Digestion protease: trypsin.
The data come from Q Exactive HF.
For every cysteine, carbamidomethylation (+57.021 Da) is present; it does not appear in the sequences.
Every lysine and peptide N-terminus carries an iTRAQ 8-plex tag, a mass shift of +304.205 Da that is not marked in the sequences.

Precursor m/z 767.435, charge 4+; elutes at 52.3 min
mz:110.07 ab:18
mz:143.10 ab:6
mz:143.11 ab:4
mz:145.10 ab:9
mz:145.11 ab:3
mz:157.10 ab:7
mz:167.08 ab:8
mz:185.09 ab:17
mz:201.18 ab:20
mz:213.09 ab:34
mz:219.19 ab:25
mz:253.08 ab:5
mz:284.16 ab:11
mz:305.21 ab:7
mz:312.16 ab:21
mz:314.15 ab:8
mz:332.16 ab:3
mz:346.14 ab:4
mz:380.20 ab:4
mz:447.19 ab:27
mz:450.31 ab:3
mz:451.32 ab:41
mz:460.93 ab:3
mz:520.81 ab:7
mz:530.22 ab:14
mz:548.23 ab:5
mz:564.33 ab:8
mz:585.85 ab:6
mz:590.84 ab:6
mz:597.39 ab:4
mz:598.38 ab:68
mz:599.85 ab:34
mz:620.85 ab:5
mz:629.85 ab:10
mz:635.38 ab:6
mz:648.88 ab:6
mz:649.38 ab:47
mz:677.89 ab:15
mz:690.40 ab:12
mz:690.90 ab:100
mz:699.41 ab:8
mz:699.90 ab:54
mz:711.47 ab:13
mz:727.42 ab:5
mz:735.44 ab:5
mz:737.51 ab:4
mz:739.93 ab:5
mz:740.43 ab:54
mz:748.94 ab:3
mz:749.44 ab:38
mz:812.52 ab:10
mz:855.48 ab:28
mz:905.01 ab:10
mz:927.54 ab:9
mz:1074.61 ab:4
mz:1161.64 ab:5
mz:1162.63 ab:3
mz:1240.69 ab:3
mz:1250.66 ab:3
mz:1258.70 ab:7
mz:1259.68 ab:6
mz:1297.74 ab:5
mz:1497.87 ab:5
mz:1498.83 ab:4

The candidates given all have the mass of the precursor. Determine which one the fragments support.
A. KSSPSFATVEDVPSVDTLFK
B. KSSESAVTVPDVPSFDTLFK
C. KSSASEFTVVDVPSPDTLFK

Answer: B

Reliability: 99%
What each peak is: int PS-CO (157.10), int PS-H2O (167.08), int PS (185.09), int PD (213.09), int VPS (284.16), intact tag (305.21), int VPD (312.16), int PSF-H2O (314.15), int PSF (332.16), int PSFD (447.19), y1 (451.32), b4²⁺ (520.81), int PSFDT (548.23), b5²⁺ (564.33), b6-H2O²⁺ (590.84), y2 (598.38), b6²⁺ (599.85), y8²⁺ (629.85), b7²⁺ (649.38), b8-H2O²⁺ (690.90), b8²⁺ (699.90), y3 (711.47), b1 (737.51), b9-H2O²⁺ (740.43), b9²⁺ (749.44), b11²⁺ (855.48), b12²⁺ (905.01), y5 (927.54), y6 (1074.61), y7 (1161.64), y8-H2O (1240.69), y8 (1258.70), b7 (1297.74), b9 (1497.87)